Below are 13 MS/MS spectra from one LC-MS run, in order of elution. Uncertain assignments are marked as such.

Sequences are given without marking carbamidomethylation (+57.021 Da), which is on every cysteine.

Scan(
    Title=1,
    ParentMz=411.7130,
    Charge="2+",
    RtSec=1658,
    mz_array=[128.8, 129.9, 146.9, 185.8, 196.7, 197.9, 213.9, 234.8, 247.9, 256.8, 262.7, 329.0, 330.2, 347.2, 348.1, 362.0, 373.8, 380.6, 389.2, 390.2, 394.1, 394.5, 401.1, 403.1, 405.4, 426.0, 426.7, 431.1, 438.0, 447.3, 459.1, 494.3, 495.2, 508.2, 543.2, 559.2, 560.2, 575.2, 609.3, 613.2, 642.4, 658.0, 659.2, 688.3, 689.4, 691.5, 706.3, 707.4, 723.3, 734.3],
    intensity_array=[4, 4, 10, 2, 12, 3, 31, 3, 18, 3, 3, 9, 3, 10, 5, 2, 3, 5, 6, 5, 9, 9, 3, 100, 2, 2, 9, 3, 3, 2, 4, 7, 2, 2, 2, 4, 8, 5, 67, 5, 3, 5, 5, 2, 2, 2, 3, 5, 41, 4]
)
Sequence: VNDFVTK
Conf.: fairly confident
Could also be: none in contention
Molecular formula: C37H59N9O12
Theoretical neutral mass: 821.4283 Da
Mass error: -20.5 ppm
Residues the ladder does not order: none
Fragment matches:
146.9  y1
247.9  y2
347.2  y3
494.3  y4
609.3  y5
723.3  y6
213.9  b2
329.0  b3
575.2  b5
706.3  y6-NH3
196.7  b2-NH3
459.1  b4-NH3
495.2  y4 isotope

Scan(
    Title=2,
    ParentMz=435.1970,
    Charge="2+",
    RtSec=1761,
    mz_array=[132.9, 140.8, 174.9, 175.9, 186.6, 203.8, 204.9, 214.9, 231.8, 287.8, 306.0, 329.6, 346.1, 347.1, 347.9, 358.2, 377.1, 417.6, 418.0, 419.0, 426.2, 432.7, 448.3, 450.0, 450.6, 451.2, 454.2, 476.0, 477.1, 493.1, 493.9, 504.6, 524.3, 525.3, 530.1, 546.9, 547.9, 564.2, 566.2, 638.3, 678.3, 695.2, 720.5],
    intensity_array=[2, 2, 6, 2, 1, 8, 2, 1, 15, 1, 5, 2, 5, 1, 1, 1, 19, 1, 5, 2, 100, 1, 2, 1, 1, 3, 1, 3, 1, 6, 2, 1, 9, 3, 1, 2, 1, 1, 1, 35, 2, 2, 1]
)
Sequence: CANFAMR
Conf.: fairly confident
Could also be: none in contention
Molecular formula: C35H56N12O10S2
Theoretical neutral mass: 868.3684 Da
Mass error: +12.7 ppm
Residues the ladder does not order: C1-A2
Fragment matches:
174.9  y1
306.0  y2
377.1  y3
524.3  y4
638.3  y5
231.8  b2
346.1  b3
493.1  b4
695.2  b6
476.0  b4-NH3
132.9  a1
203.8  a2
426.2  precursor-H2O 2+
477.1  b4-NH3 isotope
493.9  b4 isotope
525.3  y4 isotope

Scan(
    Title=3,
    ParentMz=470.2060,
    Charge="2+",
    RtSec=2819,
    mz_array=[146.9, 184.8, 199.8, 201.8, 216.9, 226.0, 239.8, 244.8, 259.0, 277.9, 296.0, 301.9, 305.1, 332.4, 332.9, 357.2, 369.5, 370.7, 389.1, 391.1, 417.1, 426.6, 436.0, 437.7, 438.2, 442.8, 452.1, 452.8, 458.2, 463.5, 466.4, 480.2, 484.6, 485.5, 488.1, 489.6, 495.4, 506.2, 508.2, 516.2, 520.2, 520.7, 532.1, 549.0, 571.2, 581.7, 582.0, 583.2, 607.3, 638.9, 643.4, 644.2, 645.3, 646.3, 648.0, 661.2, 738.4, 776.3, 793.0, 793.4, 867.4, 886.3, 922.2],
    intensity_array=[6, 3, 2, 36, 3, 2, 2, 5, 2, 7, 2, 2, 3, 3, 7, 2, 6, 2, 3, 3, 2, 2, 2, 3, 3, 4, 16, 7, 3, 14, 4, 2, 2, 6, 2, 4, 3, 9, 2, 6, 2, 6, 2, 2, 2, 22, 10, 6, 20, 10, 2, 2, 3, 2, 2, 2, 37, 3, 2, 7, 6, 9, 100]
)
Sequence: SNMTDIMK
Conf.: confident
Could also be: none in contention
Molecular formula: C37H66N10O14S2
Theoretical neutral mass: 938.4201 Da
Mass error: -24.1 ppm
Residues the ladder does not order: none
Fragment matches:
146.9  y1
277.9  y2
391.1  y3
506.2  y4
607.3  y5
738.4  y6
426.6  y7 2+
201.8  b2
332.9  b3
549.0  b5
793.4  b7
532.1  b5-NH3
645.3  b6-NH3
776.3  b7-NH3
305.1  a3

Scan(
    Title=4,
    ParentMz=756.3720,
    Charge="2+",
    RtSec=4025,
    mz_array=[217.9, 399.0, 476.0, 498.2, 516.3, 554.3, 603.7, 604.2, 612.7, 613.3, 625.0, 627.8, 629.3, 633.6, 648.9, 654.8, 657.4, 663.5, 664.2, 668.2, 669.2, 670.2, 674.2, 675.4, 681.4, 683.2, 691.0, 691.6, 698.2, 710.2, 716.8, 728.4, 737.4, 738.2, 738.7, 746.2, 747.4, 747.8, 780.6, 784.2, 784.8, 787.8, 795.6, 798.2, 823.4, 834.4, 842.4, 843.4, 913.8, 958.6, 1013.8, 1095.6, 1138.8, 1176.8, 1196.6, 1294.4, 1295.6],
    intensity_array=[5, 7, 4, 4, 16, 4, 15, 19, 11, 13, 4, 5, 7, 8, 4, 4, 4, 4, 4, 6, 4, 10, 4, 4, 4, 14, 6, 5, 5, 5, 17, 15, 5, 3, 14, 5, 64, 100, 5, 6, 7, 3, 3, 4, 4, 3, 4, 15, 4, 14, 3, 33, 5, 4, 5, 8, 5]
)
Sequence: WTEHDDVIAQVAK
Conf.: confident
Could also be: none in contention
Molecular formula: C67H102N18O22
Theoretical neutral mass: 1510.7416 Da
Mass error: -8.0 ppm
Residues the ladder does not order: A9-V11
Fragment matches:
516.3  y5
629.3  y6
728.4  y7
843.4  y8
958.6  y9
1095.6  y10
613.3  y11 2+
663.5  y12 2+
554.3  b4
669.2  b5
784.2  b6
1294.4  b11
683.2  b12 2+
498.2  y5-H2O
603.7  y11-H2O 2+
747.4  precursor-H2O 2+
1295.6  b11 isotope

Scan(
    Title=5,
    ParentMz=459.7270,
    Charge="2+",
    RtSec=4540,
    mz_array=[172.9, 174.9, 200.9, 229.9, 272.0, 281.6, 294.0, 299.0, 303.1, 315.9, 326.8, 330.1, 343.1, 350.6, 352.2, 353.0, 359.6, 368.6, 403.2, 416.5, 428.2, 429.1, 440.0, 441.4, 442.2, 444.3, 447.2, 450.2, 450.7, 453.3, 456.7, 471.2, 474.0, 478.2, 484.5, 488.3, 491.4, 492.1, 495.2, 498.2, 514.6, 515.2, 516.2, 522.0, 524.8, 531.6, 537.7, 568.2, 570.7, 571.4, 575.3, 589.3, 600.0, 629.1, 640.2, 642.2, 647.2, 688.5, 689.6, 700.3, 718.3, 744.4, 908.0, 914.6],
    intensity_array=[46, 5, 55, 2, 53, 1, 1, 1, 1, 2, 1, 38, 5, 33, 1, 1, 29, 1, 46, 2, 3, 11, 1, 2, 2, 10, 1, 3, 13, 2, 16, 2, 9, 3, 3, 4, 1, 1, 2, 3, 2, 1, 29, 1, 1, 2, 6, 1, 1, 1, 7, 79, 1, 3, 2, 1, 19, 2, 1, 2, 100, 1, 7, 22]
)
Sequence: SLEWMPR
Conf.: fairly confident
Could also be: none in contention
Molecular formula: C41H63N11O11S
Theoretical neutral mass: 917.4429 Da
Mass error: -3.8 ppm
Residues the ladder does not order: S1-L2
Fragment matches:
174.9  y1
272.0  y2
403.2  y3
589.3  y4
718.3  y5
359.6  y5 2+
200.9  b2
330.1  b3
516.2  b4
647.2  b5
498.2  b4-H2O
629.1  b5-H2O
172.9  a2
488.3  a4
450.7  precursor-H2O 2+

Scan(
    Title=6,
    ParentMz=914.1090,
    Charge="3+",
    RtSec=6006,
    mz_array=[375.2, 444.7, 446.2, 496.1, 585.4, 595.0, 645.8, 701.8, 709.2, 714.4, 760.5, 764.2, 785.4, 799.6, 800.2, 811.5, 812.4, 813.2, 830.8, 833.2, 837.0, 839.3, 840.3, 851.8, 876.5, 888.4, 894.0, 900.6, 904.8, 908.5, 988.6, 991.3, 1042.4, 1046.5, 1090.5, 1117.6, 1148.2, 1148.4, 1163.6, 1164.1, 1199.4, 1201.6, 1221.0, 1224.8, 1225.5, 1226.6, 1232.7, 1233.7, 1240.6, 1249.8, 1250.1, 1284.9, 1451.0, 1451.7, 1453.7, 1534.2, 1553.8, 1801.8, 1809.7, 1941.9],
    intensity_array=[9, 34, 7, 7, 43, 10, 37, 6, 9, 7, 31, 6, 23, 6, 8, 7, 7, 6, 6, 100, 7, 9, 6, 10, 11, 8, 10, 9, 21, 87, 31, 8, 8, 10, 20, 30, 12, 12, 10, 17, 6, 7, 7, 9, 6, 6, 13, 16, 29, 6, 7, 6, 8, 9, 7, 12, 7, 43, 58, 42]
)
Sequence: LETAFSDNKITTEWTDKGQEALSR
Conf.: confident
Could also be: none in contention
Molecular formula: C118H186N32O43
Theoretical neutral mass: 2739.3352 Da
Mass error: -10.9 ppm
Residues the ladder does not order: N8-I10, T11-E13, W14-D16, G18-E20, L22-R24
Fragment matches:
375.2  y3
446.2  y4
760.5  y7
888.4  y8
444.7  y8 2+
645.8  y11 2+
811.5  y14 2+
1046.5  y18 2+
1090.5  y19 2+
1163.6  y20 2+
1199.4  y21 2+
1250.1  y22 2+
876.5  y23 3+
764.2  b7
991.3  b17 2+
1148.2  b20 2+
988.6  y17 2+ or b9-H2O
1240.6  b22 2+ or y22-H2O 2+
908.5  precursor-H2O 3+

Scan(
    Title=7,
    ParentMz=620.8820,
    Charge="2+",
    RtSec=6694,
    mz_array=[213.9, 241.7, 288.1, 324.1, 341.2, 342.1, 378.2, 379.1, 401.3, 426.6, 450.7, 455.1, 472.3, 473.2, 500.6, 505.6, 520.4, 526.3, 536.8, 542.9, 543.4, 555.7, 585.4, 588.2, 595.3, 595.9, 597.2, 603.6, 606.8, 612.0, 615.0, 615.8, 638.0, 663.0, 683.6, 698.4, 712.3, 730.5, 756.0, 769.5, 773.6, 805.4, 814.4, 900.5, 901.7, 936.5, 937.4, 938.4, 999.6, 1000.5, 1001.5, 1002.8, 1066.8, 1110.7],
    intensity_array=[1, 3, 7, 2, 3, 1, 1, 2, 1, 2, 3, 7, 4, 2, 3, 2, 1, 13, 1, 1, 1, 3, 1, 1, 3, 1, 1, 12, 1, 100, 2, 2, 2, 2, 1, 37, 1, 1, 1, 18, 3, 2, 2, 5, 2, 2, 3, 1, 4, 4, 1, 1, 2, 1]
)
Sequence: QIVMASPLIIR
Conf.: fairly confident
Could also be: none in contention
Molecular formula: C56H101N15O14S
Theoretical neutral mass: 1239.7373 Da
Mass error: +9.8 ppm
Residues the ladder does not order: Q1-I2, S6-L8
Fragment matches:
288.1  y2
401.3  y3
698.4  y6
769.5  y7
900.5  y8
450.7  y8 2+
999.6  y9
341.2  b3
472.3  b4
1066.8  b10
455.1  b4-NH3
526.3  b5-NH3
612.0  precursor-H2O 2+
901.7  y8 isotope

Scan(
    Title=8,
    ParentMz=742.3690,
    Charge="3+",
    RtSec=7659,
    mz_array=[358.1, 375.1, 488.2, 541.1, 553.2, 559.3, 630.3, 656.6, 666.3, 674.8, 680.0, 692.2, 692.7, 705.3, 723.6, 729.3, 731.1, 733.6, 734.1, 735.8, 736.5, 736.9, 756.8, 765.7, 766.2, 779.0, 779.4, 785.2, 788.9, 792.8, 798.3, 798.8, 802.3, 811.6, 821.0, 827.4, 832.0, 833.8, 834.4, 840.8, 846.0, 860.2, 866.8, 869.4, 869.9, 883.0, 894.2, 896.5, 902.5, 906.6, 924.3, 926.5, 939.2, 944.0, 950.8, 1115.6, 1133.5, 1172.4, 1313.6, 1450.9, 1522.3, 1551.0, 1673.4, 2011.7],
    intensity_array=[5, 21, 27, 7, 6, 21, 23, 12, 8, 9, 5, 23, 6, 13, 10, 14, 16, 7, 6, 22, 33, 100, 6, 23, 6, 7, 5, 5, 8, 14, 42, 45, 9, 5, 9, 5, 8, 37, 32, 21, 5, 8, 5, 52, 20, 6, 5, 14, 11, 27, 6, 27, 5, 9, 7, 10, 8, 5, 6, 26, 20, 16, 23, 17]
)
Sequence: IGALEVQENDADGALVAAINNK
Conf.: fairly confident
Could also be: none in contention
Molecular formula: C94H157N27O35
Theoretical neutral mass: 2224.1335 Da
Mass error: -21.7 ppm
Residues the ladder does not order: I1-G13, N20-K22
Fragment matches:
375.1  y3
488.2  y4
559.3  y5
630.3  y6
729.3  y7
656.6  b13 2+
692.2  b14 2+
798.8  b16 2+
833.8  b17 2+
869.4  b18 2+
358.1  y3-NH3
896.5  y9-NH3
926.5  a9 or b19 2+
736.5  precursor-H2O 3+

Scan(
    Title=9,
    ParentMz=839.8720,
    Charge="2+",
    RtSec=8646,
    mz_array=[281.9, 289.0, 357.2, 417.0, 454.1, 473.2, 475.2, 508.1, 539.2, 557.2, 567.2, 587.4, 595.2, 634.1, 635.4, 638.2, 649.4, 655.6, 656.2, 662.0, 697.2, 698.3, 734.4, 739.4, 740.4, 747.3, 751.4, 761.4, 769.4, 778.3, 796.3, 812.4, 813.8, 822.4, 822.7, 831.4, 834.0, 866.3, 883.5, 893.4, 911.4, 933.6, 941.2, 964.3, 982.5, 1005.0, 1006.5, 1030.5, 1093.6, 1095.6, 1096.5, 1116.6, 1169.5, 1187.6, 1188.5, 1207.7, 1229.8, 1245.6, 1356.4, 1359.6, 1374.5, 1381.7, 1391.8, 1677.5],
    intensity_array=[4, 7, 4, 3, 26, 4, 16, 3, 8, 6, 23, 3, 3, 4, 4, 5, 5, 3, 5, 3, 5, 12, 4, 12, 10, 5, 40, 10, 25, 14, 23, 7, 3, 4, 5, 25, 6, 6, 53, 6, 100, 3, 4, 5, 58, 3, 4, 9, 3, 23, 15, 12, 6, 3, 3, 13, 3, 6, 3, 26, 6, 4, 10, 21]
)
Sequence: TGQFGASFPMFGFER
Conf.: confident
Could also be: none in contention
Molecular formula: C78H107N19O21S
Theoretical neutral mass: 1677.7610 Da
Mass error: -18.8 ppm
Residues the ladder does not order: T1-F4, A6-S7, M10-F11, G12-R15
Fragment matches:
508.1  y4
883.5  y7
1030.5  y8
1188.5  y10
1245.6  y11
649.4  b7
796.3  b8
893.4  b9
638.2  y5-NH3
769.4  y6-NH3
866.3  y7-NH3
417.0  b4-NH3
473.2  b5-H2O
778.3  b8-H2O
1006.5  b10-H2O

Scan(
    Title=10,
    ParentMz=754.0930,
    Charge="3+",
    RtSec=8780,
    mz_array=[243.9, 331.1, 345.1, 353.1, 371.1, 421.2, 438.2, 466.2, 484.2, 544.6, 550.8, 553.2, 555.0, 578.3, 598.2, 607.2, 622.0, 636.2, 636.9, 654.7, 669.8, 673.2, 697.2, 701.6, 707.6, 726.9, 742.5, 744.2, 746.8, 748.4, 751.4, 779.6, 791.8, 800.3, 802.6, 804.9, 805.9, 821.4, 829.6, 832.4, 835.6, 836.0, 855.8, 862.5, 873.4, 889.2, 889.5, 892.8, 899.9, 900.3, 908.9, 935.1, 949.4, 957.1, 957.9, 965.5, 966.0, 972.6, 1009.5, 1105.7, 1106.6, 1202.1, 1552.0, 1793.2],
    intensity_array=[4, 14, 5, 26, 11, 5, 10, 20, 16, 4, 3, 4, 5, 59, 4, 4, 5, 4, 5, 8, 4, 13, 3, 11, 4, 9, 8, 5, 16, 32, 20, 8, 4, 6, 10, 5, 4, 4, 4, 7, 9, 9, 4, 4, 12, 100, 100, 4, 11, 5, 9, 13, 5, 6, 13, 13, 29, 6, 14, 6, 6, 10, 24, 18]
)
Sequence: EIQIPAPKPMPPVISFAISPK
Conf.: confident
Could also be: none in contention
Molecular formula: C107H174N24O27S
Theoretical neutral mass: 2259.2701 Da
Mass error: -5.7 ppm
Residues the ladder does not order: E1-Q3, P5-A6, P7-M10, P11-V13, I14-F16, S19-K21
Fragment matches:
331.1  y3
862.5  y8
578.3  y11 2+
804.9  y15 2+
889.5  y17 2+
371.1  b3
484.2  b4
1105.7  b10
873.4  b16 2+
908.9  b17 2+
966.0  b18 2+
353.1  b3-H2O
466.2  b4-H2O
899.9  b17-H2O 2+
1009.5  y19 2+ or b19 2+
748.4  precursor-H2O 3+

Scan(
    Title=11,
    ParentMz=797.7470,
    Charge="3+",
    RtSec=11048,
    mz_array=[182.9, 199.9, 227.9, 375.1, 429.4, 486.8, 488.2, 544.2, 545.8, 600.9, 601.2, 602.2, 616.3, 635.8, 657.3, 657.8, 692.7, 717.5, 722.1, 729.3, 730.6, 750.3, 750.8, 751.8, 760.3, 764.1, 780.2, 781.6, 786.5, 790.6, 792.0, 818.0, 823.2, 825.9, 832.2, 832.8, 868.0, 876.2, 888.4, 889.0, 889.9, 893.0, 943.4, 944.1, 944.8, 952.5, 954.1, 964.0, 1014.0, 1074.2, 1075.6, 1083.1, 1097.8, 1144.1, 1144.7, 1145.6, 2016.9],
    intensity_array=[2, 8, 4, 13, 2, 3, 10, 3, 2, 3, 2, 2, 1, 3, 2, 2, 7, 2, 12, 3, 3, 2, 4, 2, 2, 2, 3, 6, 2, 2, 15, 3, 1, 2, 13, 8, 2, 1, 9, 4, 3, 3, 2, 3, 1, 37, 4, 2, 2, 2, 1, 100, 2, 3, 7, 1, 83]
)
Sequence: NIFIQIYDALLQTSTSEHAAR
Conf.: confident
Could also be: none in contention
Molecular formula: C106H167N29O34
Theoretical neutral mass: 2390.2230 Da
Mass error: -1.6 ppm
Residues the ladder does not order: N1-I2, Q12-R21
Fragment matches:
544.2  y10 2+
600.9  y11 2+
657.3  y12 2+
692.7  y13 2+
750.8  y14 2+
832.2  y15 2+
888.4  y16 2+
952.5  y17 2+
2016.9  y18
722.1  y19 3+
375.1  b3
488.2  b4
616.3  b5
729.3  b6
199.9  a2
792.0  precursor-H2O 3+

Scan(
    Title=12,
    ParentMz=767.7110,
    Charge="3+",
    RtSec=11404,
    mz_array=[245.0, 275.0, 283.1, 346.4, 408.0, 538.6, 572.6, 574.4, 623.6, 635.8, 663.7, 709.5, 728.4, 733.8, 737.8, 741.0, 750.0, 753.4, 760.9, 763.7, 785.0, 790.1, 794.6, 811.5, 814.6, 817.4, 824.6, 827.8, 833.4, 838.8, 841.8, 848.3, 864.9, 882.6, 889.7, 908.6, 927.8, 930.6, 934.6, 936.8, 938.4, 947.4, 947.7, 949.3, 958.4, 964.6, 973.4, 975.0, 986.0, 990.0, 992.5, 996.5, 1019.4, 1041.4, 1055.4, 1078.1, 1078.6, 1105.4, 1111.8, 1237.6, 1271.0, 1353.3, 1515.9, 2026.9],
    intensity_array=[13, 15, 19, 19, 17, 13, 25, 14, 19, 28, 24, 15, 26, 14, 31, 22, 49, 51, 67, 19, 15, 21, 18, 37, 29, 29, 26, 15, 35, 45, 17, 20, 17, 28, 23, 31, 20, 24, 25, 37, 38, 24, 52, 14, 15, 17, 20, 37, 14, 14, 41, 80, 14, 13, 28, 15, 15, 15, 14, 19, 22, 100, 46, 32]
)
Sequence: YFPDPDLVPLIVDDQWIQK
Conf.: leaning
Could also be: none in contention
Fragment matches:
275.0  y2
574.4  y4
817.4  y6
572.6  y9 2+
841.8  y14 2+
889.7  y15 2+
947.7  y16 2+
996.5  y17 2+
408.0  b3
848.3  b7
635.8  b11 2+
864.9  b15 2+
2026.9  b17
1078.1  b18 2+
938.4  y16-H2O 2+
733.8  b13-H2O 2+
283.1  a2

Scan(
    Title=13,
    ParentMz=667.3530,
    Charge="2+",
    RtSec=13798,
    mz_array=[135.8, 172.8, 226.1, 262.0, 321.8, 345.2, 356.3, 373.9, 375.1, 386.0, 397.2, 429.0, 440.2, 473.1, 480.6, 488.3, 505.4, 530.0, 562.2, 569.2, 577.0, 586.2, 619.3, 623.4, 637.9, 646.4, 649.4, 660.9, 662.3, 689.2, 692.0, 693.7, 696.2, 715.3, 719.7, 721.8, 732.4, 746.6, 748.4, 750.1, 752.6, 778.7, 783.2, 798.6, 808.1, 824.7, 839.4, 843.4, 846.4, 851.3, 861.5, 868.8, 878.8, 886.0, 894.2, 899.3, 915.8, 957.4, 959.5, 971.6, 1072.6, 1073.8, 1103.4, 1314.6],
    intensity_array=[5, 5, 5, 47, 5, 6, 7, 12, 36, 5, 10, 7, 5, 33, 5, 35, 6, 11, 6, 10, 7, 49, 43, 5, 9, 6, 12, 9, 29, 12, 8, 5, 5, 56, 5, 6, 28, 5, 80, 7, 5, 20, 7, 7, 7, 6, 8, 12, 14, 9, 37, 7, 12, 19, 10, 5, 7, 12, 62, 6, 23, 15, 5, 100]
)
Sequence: TSRQIMELLDK
Conf.: fairly confident
Could also be: none in contention
Molecular formula: C56H100N16O19S
Theoretical neutral mass: 1332.7071 Da
Mass error: -11.8 ppm
Residues the ladder does not order: T1-R3, M6-E7, D10-K11
Fragment matches:
262.0  y2
375.1  y3
488.3  y4
748.4  y6
861.5  y7
345.2  b3
473.1  b4
586.2  b5
846.4  b7
959.5  b8
1072.6  b9
843.4  y7-H2O
971.6  y8-H2O
569.2  b5-NH3
1073.8  b9 isotope

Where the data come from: Organism: Desulfobacula toluolica Tol2. Cell pellets lysed in urea/thiourea buffer, reduced, alkylated, trypsin digested in solution; 1 µg peptides separated by nanoLC (25 cm C18, 240-min gradient) and analysed on an amaZon speed ETD ion trap, positive mode, top-20 MS/MS. The peptides result from digestion with trypsin. Mass spectrometer: Bruker Daltonics amaZon series. Low-resolution MS/MS; allow 0.5 m/z on fragment masses.